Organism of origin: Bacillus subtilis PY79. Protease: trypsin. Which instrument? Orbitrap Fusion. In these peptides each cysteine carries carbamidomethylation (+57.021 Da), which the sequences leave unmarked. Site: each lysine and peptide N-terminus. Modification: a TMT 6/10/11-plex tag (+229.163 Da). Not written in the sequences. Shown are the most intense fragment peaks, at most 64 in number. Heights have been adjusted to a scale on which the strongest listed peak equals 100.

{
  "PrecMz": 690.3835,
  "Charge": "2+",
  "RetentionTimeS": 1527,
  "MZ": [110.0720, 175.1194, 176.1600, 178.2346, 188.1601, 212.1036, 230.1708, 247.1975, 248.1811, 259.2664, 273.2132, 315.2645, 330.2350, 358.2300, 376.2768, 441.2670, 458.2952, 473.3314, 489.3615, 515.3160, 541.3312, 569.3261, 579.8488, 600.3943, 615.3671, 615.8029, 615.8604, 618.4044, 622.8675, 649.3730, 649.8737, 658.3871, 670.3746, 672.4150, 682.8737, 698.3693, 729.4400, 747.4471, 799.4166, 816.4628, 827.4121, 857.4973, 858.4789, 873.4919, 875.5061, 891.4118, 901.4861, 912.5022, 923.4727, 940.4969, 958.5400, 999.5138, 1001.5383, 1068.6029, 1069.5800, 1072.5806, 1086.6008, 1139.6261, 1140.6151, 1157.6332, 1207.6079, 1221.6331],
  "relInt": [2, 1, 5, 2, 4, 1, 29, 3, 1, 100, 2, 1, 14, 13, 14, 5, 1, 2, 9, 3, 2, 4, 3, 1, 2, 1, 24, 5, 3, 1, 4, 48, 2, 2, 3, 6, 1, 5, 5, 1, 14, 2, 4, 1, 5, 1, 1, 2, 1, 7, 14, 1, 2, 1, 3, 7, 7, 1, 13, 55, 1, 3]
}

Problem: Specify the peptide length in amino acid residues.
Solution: 7 residues in total.

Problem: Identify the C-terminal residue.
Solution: Lysine (K)

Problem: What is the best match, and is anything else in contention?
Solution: QM[+15.9949]QEELK (0.99)

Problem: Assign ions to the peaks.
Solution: whole tag = 230.1708 | a1 = 330.2350 | b1 = 358.2300 | y1 = 376.2768 | b2-CH4SO = 441.2670 | y2 = 489.3615 | b3-CH4SO = 569.3261 | y3-H2O = 600.3943 | y3 = 618.4044 | precursor-CH4SO²⁺ = 658.3871 | b4-CH4SO = 698.3693 | y4-H2O = 729.4400 | y4 = 747.4471 | b5-CH4SO = 827.4121 | y5-H2O = 857.4973 | y5-NH3 = 858.4789 | y5 = 875.5061 | b5 = 891.4118 | b6-CH4SO = 940.4969 | y6-CH4SO = 958.5400

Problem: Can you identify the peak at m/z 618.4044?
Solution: What appears at m/z 618.4044 is y3, namely the last 3 residues (ELK), charge 1+.

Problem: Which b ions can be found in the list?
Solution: b1 and b5.

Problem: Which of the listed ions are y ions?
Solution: y1, y2, y3, y4 and y5.